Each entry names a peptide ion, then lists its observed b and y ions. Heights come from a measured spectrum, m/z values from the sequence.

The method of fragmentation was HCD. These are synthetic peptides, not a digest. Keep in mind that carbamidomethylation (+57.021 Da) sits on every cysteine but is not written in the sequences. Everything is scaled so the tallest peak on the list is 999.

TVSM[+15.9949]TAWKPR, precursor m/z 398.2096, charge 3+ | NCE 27
pic 175.119 intensité 40 <y_1>
pic 201.123 intensité 160 <b_2>
pic 272.172 intensité 230 <y_2>
pic 293.677 intensité 20 <y_4++>
pic 329.195 intensité 20 <y_5++>
pic 379.719 intensité 110 <y_6++>
pic 400.267 intensité 150 <y_3>
pic 453.237 intensité 80 <y_7++>
pic 496.753 intensité 999 <y_8++>
pic 546.287 intensité 100 <y_9++>
pic 586.346 intensité 300 <y_4>
pic 657.383 intensité 180 <y_5>
pic 758.431 intensité 300 <y_6>

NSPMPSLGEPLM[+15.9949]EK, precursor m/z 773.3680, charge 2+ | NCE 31
pic 147.113 intensité 20 <y_1>
pic 202.082 intensité 100 <b_2>
pic 276.155 intensité 10 <y_2>
pic 299.135 intensité 230 <b_3>
pic 423.191 intensité 40 <y_3>
pic 430.175 intensité 70 <b_4>
pic 558.784 intensité 779 <y_10++>
pic 624.304 intensité 60 <y_11++>
pic 633.328 intensité 410 <y_5>
pic 672.831 intensité 140 <y_12++>
pic 716.347 intensité 40 <y_13++>
pic 762.370 intensité 20 <y_6>
pic 819.392 intensité 310 <y_7>
pic 932.476 intensité 130 <y_8>
pic 1019.508 intensité 140 <y_9>
pic 1116.561 intensité 999 <y_10>
pic 1247.601 intensité 60 <y_11>
pic 1344.654 intensité 100 <y_12>

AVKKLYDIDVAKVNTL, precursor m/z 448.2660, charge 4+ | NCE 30
pic 132.102 intensité 589 <y_1>
pic 171.113 intensité 250 <b_2>
pic 233.150 intensité 120 <y_2>
pic 299.208 intensité 70 <b_3>
pic 352.229 intensité 30 <b_6++>
pic 409.742 intensité 350 <b_7++>
pic 427.303 intensité 40 <b_4>
pic 448.934 intensité 10 <b_12+++>
pic 466.284 intensité 170 <b_8++>
pic 481.957 intensité 40 <b_13+++>
pic 519.971 intensité 80 <b_14+++>
pic 523.798 intensité 999 <b_9++>
pic 540.387 intensité 90 <b_5>
pic 553.654 intensité 20 <b_15+++>
pic 573.332 intensité 180 <b_10++>
pic 574.356 intensité 160 <y_5>
pic 608.850 intensité 150 <b_11++>
pic 645.393 intensité 80 <y_6>
pic 672.898 intensité 40 <b_12++>
pic 682.377 intensité 10 <y_12++>
pic 703.450 intensité 80 <b_6>
pic 722.432 intensité 40 <b_13++>
pic 744.461 intensité 10 <y_7>
pic 779.454 intensité 50 <b_14++>
pic 818.477 intensité 160 <b_7>
pic 931.561 intensité 60 <b_8>
pic 1046.588 intensité 140 <b_9>
pic 1145.656 intensité 30 <b_10>
pic 1216.694 intensité 60 <b_11>

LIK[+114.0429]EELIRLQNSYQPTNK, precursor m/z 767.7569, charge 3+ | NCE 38
pic 147.113 intensité 270 <y_1>
pic 227.175 intensité 150 <b_2>
pic 261.156 intensité 619 <y_2>
pic 362.203 intensité 240 <y_3>
pic 459.256 intensité 999 <y_4>
pic 469.313 intensité 200 <b_3>
pic 674.852 intensité 40 <y_11++>
pic 727.398 intensité 100 <b_5>
pic 731.394 intensité 70 <y_12++>
pic 750.378 intensité 50 <y_6>
pic 787.936 intensité 50 <y_13++>
pic 837.410 intensité 30 <y_7>
pic 852.457 intensité 120 <y_14++>
pic 916.979 intensité 160 <y_15++>
pic 1038.048 intensité 110 <y_16++>
pic 1348.697 intensité 40 <y_11>
pic 1461.781 intensité 90 <y_12>

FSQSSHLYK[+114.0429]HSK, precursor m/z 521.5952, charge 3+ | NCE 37
pic 147.113 intensité 280 <y_1>
pic 234.145 intensité 589 <y_2>
pic 235.108 intensité 240 <b_2>
pic 371.204 intensité 669 <y_3>
pic 513.778 intensité 320 <y_7++>
pic 557.294 intensité 230 <y_8++>
pic 600.810 intensité 420 <y_9++>
pic 613.342 intensité 470 <y_4>
pic 664.839 intensité 180 <y_10++>
pic 708.355 intensité 879 <y_11++>
pic 776.405 intensité 999 <y_5>
pic 889.489 intensité 679 <y_6>
pic 1026.548 intensité 230 <y_7>
pic 1113.580 intensité 170 <y_8>
pic 1200.612 intensité 240 <y_9>

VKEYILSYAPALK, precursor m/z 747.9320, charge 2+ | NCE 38
pic 147.113 intensité 140 <y_1>
pic 228.171 intensité 190 <b_2>
pic 260.197 intensité 240 <y_2>
pic 331.234 intensité 80 <y_3>
pic 357.213 intensité 210 <b_3>
pic 428.287 intensité 999 <y_4>
pic 499.324 intensité 200 <y_5>
pic 520.277 intensité 40 <b_4>
pic 534.292 intensité 50 <b_9++>
pic 633.361 intensité 30 <b_5>
pic 662.387 intensité 80 <y_6>
pic 698.398 intensité 20 <y_12++>
pic 746.445 intensité 10 <b_6>
pic 749.419 intensité 160 <y_7>
pic 862.503 intensité 150 <y_8>
pic 975.587 intensité 70 <y_9>
pic 1067.577 intensité 10 <b_9>
pic 1138.651 intensité 50 <y_10>
pic 1267.693 intensité 40 <y_11>

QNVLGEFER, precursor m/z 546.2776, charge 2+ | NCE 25
pic 175.119 intensité 42 <y_1>
pic 243.109 intensité 166 <b_2>
pic 304.162 intensité 42 <y_2>
pic 342.177 intensité 187 <b_3>
pic 375.693 intensité 42 <y_6++>
pic 425.227 intensité 21 <y_7++>
pic 451.230 intensité 146 <y_3>
pic 455.261 intensité 42 <b_4>
pic 580.273 intensité 104 <y_4>
pic 637.294 intensité 999 <y_5>
pic 750.378 intensité 583 <y_6>
pic 849.446 intensité 208 <y_7>
pic 963.489 intensité 42 <y_8>

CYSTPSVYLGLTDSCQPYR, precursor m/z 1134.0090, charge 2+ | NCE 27
pic 324.101 intensité 330 <b_2>
pic 411.133 intensité 110 <b_3>
pic 435.235 intensité 140 <y_3>
pic 810.356 intensité 230 <y_6>
pic 878.422 intensité 230 <y_15++>
pic 925.383 intensité 140 <y_7>
pic 928.946 intensité 140 <y_16++>
pic 1026.431 intensité 350 <y_8>
pic 1139.515 intensité 160 <y_9>
pic 1196.536 intensité 779 <y_10>
pic 1309.620 intensité 509 <y_11>
pic 1472.684 intensité 999 <y_12>
pic 1571.752 intensité 130 <y_13>
pic 1658.784 intensité 110 <y_14>
pic 1755.837 intensité 929 <y_15>
pic 1943.917 intensité 100 <y_17>

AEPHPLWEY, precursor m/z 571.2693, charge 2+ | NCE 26
pic 182.081 intensité 999 <y_1>
pic 201.087 intensité 70 <b_2>
pic 298.140 intensité 60 <b_3>
pic 311.124 intensité 90 <y_2>
pic 435.199 intensité 50 <b_4>
pic 471.229 intensité 40 <y_7++>
pic 480.732 intensité 50 <b_8++>
pic 497.203 intensité 20 <y_3>
pic 645.336 intensité 100 <b_6>
pic 707.340 intensité 70 <y_5>
pic 831.415 intensité 260 <b_7>
pic 941.452 intensité 170 <y_7>
pic 960.457 intensité 500 <b_8>

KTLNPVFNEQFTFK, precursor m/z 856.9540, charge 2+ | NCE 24
pic 147.113 intensité 100 <y_1>
pic 230.150 intensité 90 <b_2>
pic 294.181 intensité 190 <y_2>
pic 343.234 intensité 110 <b_3>
pic 395.229 intensité 250 <y_3>
pic 457.277 intensité 220 <b_4>
pic 522.280 intensité 10 <b_9++>
pic 542.297 intensité 100 <y_4>
pic 554.330 intensité 30 <b_5>
pic 586.309 intensité 30 <b_10++>
pic 628.819 intensité 190 <y_10++>
pic 653.398 intensité 90 <b_6>
pic 659.843 intensité 30 <b_11++>
pic 670.356 intensité 100 <y_5>
pic 685.841 intensité 60 <y_11++>
pic 710.367 intensité 60 <b_12++>
pic 742.383 intensité 20 <y_12++>
pic 783.901 intensité 50 <b_13++>
pic 792.906 intensité 70 <y_13++>
pic 799.398 intensité 50 <y_6>
pic 800.466 intensité 100 <b_7>
pic 913.441 intensité 150 <y_7>
pic 914.509 intensité 20 <b_8>
pic 1043.552 intensité 60 <b_9>
pic 1060.510 intensité 250 <y_8>
pic 1159.578 intensité 50 <y_9>
pic 1171.611 intensité 60 <b_10>
pic 1256.631 intensité 999 <y_10>
pic 1318.679 intensité 70 <b_11>
pic 1370.674 intensité 200 <y_11>
pic 1419.727 intensité 100 <b_12>
pic 1483.758 intensité 130 <y_12>
pic 1566.795 intensité 60 <b_13>
pic 1584.806 intensité 100 <y_13>

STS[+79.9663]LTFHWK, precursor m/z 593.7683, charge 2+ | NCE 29
pic 147.113 intensité 330 <y_1>
pic 189.087 intensité 480 <b_2>
pic 333.192 intensité 779 <y_2>
pic 356.085 intensité 100 <b_3>
pic 470.251 intensité 450 <y_3>
pic 499.728 intensité 80 <y_7++>
pic 550.252 intensité 70 <y_8++>
pic 570.217 intensité 80 <b_5>
pic 617.319 intensité 519 <y_4>
pic 718.367 intensité 999 <y_5>
pic 831.451 intensité 849 <y_6>
pic 854.344 intensité 120 <b_7>
pic 998.450 intensité 260 <y_7>

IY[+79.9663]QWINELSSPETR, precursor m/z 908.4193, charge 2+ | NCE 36
pic 175.119 intensité 240 <y_1>
pic 276.167 intensité 330 <y_2>
pic 357.121 intensité 829 <b_2>
pic 485.180 intensité 729 <b_3>
pic 502.262 intensité 370 <y_4>
pic 589.294 intensité 210 <y_5>
pic 671.259 intensité 300 <b_4>
pic 676.326 intensité 490 <y_6>
pic 789.410 intensité 450 <y_7>
pic 918.453 intensité 230 <y_8>
pic 1032.496 intensité 999 <y_9>
pic 1145.580 intensité 659 <y_10>
pic 1331.659 intensité 390 <y_11>
pic 1459.718 intensité 60 <y_12>

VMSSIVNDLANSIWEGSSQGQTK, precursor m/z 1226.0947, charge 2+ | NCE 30
pic 147.113 intensité 42 <y_1>
pic 231.116 intensité 312 <b_2>
pic 248.160 intensité 135 <y_2>
pic 318.148 intensité 73 <b_3>
pic 405.180 intensité 73 <b_4>
pic 433.241 intensité 395 <y_4>
pic 518.264 intensité 260 <b_5>
pic 561.299 intensité 177 <y_5>
pic 648.331 intensité 364 <y_6>
pic 735.363 intensité 239 <y_7>
pic 792.385 intensité 926 <y_8>
pic 921.427 intensité 593 <y_9>
pic 1107.506 intensité 999 <y_10>
pic 1220.591 intensité 73 <y_11>
pic 1307.623 intensité 270 <y_12>
pic 1421.666 intensité 281 <y_13>
pic 1492.703 intensité 166 <y_14>

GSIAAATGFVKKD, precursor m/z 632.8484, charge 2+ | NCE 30
pic 134.045 intensité 89 <y_1>
pic 145.061 intensité 44 <b_2>
pic 258.145 intensité 411 <b_3>
pic 262.140 intensité 389 <y_2>
pic 329.182 intensité 477 <b_4>
pic 390.235 intensité 344 <y_3>
pic 397.724 intensité 33 <y_7++>
pic 400.219 intensité 211 <b_5>
pic 433.243 intensité 55 <y_8++>
pic 468.761 intensité 155 <y_9++>
pic 471.256 intensité 78 <b_6>
pic 489.303 intensité 144 <y_4>
pic 504.280 intensité 500 <y_10++>
pic 560.822 intensité 255 <y_11++>
pic 566.330 intensité 33 <b_12++>
pic 572.304 intensité 55 <b_7>
pic 604.338 intensité 67 <y_12++>
pic 629.325 intensité 33 <b_8>
pic 636.372 intensité 67 <y_5>
pic 693.393 intensité 400 <y_6>
pic 776.394 intensité 33 <b_9>
pic 794.441 intensité 611 <y_7>
pic 865.478 intensité 888 <y_8>
pic 936.515 intensité 999 <y_9>
pic 1007.552 intensité 755 <y_10>